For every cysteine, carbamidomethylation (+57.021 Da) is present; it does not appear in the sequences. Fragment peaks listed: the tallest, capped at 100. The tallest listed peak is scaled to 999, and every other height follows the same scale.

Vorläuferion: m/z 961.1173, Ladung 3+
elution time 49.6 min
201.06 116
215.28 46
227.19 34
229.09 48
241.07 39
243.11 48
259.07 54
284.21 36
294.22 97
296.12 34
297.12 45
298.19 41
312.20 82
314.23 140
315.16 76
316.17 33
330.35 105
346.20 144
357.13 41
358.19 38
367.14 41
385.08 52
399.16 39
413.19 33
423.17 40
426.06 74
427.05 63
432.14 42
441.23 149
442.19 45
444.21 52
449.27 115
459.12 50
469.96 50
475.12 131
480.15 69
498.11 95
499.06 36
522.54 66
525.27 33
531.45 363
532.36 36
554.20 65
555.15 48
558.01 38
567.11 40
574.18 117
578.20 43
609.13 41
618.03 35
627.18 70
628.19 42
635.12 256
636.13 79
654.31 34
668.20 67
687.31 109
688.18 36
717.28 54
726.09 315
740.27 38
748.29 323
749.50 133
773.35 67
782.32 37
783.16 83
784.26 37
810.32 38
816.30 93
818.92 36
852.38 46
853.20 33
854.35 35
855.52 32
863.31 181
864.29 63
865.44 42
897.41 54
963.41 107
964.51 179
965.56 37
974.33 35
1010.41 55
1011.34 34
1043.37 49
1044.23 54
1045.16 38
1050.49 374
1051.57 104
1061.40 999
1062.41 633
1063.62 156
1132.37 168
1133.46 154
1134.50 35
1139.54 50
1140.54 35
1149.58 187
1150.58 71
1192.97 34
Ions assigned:
| m/z | ion |
|---|---|
| 449.27 | y3 |
| 578.20 | y4 |
| 635.12 | y5 |
| 748.29 | y6 |
| 863.31 | y7 |
| 964.51 | y8 |
| 1061.40 | y9 |
| 531.45 | y9^2 |
| 1132.37 | y10 |
| 284.21 | b3 |
| 385.08 | b4 |
| 498.11 | b5 |
| 627.18 | b6 |
| 314.23 | b6^2 |
| 740.27 | b7 |
| 854.35 | b8 |
| 367.14 | b4-18 |
| 499.06 | b5 iso1 |
| 636.13 | y5 iso1 |
| 965.56 | y8 iso1 |
| 1062.41 | y9 iso1 |
Top candidate: GEPTLELNDKGGYFDLAPTDLGENCR
Confidence: near certain, 99%
Other possibilities: none
PTMs: only the fixed ones | Calculated mass: 2880.3236 Da | Share of listed intensity explained: 42% | Bond coverage: 14 of 25 | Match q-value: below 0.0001 | Source protein: Glutamine synthetase (glnA, P12425) | Location: 144-169 | Species: Bacillus subtilis | Neutral mass: 2880.330 Da

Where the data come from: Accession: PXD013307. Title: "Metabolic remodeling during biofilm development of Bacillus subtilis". The biological material was derived from Bacillus subtilis subsp. subtilis NCIB 3610 = ATCC 6051 = DSM 10. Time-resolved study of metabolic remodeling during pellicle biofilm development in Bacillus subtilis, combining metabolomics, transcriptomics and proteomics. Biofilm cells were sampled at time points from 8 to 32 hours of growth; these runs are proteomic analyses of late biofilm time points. Sample conditions: strain: NCIB 3610; material: pellicle biofilm cells; time: 28 h. Protease: trypsin. The fragmentation method was HCD. Fragment m/z values are accurate only to about 0.5.